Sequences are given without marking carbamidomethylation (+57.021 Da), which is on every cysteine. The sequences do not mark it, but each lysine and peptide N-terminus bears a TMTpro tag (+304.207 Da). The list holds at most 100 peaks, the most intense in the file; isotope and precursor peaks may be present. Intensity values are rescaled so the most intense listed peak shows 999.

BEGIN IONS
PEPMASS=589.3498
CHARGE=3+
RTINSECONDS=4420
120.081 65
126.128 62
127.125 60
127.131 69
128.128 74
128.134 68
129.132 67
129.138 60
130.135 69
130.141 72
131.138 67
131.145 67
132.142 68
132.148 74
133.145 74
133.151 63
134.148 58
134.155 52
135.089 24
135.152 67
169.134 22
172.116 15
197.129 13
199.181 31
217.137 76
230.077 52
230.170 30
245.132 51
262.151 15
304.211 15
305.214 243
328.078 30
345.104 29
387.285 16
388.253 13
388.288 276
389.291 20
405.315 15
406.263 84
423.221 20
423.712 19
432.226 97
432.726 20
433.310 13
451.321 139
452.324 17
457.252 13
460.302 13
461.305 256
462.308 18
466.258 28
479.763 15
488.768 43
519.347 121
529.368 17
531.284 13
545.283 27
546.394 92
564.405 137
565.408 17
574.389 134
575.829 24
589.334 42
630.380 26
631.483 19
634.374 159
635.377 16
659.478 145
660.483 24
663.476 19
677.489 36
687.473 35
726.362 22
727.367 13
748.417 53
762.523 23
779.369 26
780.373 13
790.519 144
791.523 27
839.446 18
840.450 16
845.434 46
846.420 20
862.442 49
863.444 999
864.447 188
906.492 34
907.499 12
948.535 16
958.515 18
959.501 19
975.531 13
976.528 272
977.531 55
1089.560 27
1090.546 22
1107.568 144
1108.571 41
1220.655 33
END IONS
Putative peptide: no reliable match

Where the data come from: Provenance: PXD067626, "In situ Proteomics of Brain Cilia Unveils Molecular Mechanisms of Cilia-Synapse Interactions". Sample species: Mus musculus. The sample: extract: streptavidin-enriched biotinylated proteins; fraction: fraction 6. Cleavage enzyme: trypsin. For these spectra the fragmentation method was HCD.